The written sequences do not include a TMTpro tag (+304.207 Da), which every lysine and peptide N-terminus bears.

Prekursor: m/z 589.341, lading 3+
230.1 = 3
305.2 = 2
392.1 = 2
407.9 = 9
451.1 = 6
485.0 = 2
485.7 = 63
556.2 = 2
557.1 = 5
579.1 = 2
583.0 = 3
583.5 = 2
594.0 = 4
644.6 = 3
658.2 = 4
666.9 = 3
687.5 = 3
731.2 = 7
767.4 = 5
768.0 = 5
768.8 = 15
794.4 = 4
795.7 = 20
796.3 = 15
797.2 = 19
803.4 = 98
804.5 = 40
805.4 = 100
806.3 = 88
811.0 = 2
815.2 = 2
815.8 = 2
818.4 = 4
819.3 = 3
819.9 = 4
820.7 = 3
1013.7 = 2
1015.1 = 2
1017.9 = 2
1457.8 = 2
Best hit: SSDSDSKK (fairly confident, 90%)
PTMs: only the fixed ones | Molecular formula: C56[13C]21H131N13[15N]6O26 | Calculated mass: 1765.0039 Da | Explained intensity: 16% | Bonds covered: 5 of 7 | Order taken from the database: S4-D5, S6-K7
Assignments:
230.1 = 3 <unknown>
305.2 = 2 <unknown>
392.1 = 2 <b1>
407.9 = 9 <unknown>
451.1 = 6 <unknown>
485.0 = 2 <unknown>
485.7 = 63 <y3(2+)>
556.2 = 2 <unknown>
557.1 = 5 <unknown>
579.1 = 2 <unknown>
583.0 = 3 <unknown>
583.5 = 2 <unknown>
594.0 = 4 <b3>
644.6 = 3 <y6(2+)>
658.2 = 4 <b7(2+)>
666.9 = 3 <unknown>
687.5 = 3 <unknown>
731.2 = 7 <unknown>
767.4 = 5 <unknown>
768.0 = 5 <unknown>
768.8 = 15 <unknown>
794.4 = 4 <unknown>
795.7 = 20 <unknown>
796.3 = 15 <b5>
797.2 = 19 <unknown>
803.4 = 98 <unknown>
804.5 = 40 <unknown>
805.4 = 100 <unknown>
806.3 = 88 <unknown>
811.0 = 2 <unknown>
815.2 = 2 <unknown>
815.8 = 2 <unknown>
818.4 = 4 <unknown>
819.3 = 3 <unknown>
819.9 = 4 <unknown>
820.7 = 3 <unknown>
1013.7 = 2 <unknown>
1015.1 = 2 <unknown>
1017.9 = 2 <unknown>
1457.8 = 2 <unknown>

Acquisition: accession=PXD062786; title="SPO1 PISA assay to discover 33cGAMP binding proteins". Species: Bacillus phage SPO1. Experimental condition: material: phage-infected cell lysate; extract: soluble protein after heat treatment (PISA); multiplexed conditions: buffer control, 3′3′-cGAMP 200 µM, 3′3′-cGG 200 µM; heat gradient 48–58 °C. Protease for the digest: trypsin. Run on Orbitrap Eclipse, fragmented with CID. Expect fragment mass errors of up to 0.5 m/z.